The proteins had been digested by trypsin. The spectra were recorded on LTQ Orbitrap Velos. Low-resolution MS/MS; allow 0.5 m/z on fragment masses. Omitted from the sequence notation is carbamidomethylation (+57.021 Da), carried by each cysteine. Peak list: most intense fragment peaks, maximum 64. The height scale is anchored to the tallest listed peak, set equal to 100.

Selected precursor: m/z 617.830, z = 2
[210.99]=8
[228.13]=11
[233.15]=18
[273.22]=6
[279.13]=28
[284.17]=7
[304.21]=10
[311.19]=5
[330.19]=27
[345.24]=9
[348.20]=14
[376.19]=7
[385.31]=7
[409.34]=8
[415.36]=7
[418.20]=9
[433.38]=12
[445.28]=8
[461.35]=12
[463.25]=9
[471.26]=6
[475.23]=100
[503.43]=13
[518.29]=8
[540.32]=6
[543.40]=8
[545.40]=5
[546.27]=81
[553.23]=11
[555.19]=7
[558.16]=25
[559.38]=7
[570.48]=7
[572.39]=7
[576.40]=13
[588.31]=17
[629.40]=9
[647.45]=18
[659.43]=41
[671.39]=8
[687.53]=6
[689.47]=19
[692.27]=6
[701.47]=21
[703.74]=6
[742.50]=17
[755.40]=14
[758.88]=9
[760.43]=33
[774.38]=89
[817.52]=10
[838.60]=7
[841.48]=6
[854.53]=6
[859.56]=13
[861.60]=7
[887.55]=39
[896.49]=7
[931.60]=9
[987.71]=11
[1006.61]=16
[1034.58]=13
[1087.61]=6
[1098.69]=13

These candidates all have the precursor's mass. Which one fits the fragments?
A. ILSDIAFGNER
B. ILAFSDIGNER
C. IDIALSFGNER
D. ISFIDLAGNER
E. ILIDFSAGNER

Result: D, ISFIDLAGNER.

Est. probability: 0.99
Interpreted peaks:
y2	304.21
y3	418.20
y4	475.23
y5	546.27
y6	659.43
y7	774.38
y8	887.55
y9	1034.58
b3	348.20
b4	461.35
b5	576.40
b6	689.47
b7	760.43
b8	817.52
b9	931.60
b3-H2O	330.19
b6-H2O	671.39
b7-H2O	742.50
a4	433.38